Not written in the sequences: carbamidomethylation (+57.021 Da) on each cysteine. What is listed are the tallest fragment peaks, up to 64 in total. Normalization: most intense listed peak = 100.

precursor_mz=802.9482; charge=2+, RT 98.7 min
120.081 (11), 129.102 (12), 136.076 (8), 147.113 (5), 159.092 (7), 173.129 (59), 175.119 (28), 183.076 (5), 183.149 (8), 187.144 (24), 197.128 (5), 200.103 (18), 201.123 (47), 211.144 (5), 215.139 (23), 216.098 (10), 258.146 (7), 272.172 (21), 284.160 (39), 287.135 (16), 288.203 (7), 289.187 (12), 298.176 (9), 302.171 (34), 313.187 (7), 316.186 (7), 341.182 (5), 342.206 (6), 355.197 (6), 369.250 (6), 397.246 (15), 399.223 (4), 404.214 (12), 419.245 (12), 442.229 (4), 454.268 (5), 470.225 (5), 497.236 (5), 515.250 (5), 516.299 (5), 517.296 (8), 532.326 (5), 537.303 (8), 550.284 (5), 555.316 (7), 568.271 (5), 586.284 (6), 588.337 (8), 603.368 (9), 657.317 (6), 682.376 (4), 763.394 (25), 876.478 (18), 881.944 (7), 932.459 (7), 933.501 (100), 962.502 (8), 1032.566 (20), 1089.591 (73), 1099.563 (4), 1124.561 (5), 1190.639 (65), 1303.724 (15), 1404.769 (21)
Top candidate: TVTLTGVGLCALMLR
Certainty: confident, 99%
PTMs: only the fixed ones
Monoisotopic mass: 1603.8790 Da
Explained intensity: 70%
Measured neutral mass: 1603.882 Da
Peak annotations: 175.12 [y1]; 288.20 [y2]; 419.25 [y3]; 532.33 [y4]; 603.37 [y5]; 763.39 [y6]; 876.48 [y7]; 933.50 [y8]; 1032.57 [y9]; 1089.59 [y10]; 1190.64 [y11]; 1303.72 [y12]; 1404.77 [y13]; 201.12 [b2]; 302.17 [b3]; 516.30 [b5]; 284.16 [b3-18]; 397.25 [b4-18]; 555.32 [b6-18]; 173.13 [a2]; 187.14 [internal TL-28]; 197.13 [internal TL-18]; 215.14 [internal TL]; 258.15 [internal TGV]; 298.18 [internal TLT-18]; 316.19 [internal TLT]

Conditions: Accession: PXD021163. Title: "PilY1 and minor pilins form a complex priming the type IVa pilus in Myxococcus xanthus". The sample was obtained from Myxococcus xanthus DK 1622. Conditions of this sample: strain: DK1622 derivative. The peptides result from digestion with trypsin. Spectrometer: Q Exactive.